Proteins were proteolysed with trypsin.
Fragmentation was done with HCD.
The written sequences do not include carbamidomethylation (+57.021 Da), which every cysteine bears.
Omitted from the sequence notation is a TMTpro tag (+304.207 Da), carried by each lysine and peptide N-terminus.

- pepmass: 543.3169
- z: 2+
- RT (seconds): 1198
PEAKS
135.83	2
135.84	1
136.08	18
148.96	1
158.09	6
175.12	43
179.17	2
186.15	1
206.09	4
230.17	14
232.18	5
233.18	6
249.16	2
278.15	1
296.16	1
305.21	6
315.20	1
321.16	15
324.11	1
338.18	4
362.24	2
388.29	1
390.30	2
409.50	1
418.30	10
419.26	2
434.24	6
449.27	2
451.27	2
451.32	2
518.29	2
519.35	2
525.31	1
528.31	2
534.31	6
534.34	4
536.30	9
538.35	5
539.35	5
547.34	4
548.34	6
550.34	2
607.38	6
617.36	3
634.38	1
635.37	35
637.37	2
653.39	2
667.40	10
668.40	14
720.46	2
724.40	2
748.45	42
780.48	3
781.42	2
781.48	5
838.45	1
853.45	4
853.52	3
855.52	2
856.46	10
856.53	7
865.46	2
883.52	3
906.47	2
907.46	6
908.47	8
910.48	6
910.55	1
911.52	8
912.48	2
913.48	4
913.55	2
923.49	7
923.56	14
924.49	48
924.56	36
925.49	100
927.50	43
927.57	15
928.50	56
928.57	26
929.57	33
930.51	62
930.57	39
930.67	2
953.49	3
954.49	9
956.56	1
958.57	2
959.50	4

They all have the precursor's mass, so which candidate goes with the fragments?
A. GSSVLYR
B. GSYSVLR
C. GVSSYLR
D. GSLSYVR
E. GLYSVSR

A fits best. b and y ion matches: 12 for A, 6 for B, 7 for C, 6 for D and 4 for E.

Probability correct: 99%
Peak identities:
175.12	y1
748.45	b5
635.37	b4
136.08	imm. Y
321.16	y2-17
536.30	b3
911.52	b6
434.24	y3-17
305.21	whole tag
158.09	y1-17
534.31	precursor-18(2+)
607.38	a4
338.18	y2
883.52	a6
617.36	b4-18
724.40	y6
518.29	b3-18
449.27	b2
637.37	y5
550.34	y4
451.27	y3
720.46	a5
362.24	b1